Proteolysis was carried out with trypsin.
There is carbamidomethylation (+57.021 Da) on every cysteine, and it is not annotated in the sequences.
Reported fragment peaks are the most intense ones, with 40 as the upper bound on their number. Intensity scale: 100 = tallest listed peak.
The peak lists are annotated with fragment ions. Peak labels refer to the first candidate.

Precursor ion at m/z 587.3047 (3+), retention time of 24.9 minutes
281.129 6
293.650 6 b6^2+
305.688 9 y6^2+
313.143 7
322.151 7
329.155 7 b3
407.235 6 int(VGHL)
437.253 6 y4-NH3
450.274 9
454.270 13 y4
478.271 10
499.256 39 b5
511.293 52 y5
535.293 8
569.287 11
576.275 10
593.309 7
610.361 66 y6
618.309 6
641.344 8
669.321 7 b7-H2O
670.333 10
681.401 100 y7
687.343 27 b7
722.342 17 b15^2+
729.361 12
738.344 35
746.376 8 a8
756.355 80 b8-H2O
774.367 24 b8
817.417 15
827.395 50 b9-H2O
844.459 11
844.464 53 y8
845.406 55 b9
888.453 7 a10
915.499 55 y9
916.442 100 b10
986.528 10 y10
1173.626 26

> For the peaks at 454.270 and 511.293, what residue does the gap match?
With a residue mass of 57.021, glycine (G) matches the gap of 57.023.

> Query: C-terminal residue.
Residue: lysine (K).

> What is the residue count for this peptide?
Length: 18 residues.

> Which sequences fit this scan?
RGDIGSTSAAYAVGHLGK - 0.99